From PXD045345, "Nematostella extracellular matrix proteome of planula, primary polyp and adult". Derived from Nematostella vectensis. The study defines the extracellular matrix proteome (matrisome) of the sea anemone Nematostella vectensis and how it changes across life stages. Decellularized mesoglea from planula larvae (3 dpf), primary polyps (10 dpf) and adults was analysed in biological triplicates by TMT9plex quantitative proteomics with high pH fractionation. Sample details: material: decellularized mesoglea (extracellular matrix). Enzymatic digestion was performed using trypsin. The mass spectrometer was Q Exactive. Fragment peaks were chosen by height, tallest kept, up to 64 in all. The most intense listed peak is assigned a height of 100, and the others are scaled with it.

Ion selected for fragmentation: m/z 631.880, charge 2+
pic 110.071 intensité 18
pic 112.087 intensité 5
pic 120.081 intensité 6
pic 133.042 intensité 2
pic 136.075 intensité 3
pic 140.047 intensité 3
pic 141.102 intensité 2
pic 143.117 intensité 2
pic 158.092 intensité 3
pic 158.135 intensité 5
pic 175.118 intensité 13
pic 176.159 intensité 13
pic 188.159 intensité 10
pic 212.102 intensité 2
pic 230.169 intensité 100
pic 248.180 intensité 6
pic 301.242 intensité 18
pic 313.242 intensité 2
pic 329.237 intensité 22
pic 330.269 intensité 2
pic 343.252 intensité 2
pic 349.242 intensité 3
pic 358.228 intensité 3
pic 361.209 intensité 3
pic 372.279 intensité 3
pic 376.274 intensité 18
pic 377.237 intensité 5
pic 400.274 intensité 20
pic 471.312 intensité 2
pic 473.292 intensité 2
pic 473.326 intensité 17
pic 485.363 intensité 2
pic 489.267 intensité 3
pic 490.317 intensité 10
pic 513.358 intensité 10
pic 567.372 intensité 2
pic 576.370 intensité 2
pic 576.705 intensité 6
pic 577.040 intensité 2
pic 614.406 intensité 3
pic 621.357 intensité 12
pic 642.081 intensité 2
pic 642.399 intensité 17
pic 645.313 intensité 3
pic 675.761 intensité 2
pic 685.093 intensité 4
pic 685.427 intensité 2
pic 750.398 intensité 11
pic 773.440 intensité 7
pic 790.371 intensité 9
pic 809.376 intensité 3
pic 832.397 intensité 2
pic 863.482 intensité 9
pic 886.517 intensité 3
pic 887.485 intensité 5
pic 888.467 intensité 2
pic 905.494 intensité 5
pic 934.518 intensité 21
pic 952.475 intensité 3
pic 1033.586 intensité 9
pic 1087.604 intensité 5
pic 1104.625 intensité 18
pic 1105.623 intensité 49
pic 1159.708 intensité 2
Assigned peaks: 376.274 y1 +K(+229.16); 490.317 y2 +N; 621.357 y3 +M; 750.398 y4 +E; 863.482 y5 +L; 934.518 y6 +A; 329.237 b1 +(+229.16)-V; 400.274 b2 +A; 513.358 b3 +L; 642.399 b4 +E; 773.440 b5 +M; 887.485 b6 +N; 473.292 y2-NH3; 301.242 a1; 372.279 a2; 485.363 a3; 614.406 a4; 230.169 intact tag
Suggested sequence: (+229.16)-VALEMNK(+229.16) [99%]
Modified residues: a TMT 6/10/11-plex tag on the N-terminus and a TMT 6/10/11-plex tag on K7; Share of listed intensity explained: 52%; Order not shown by the fragments: none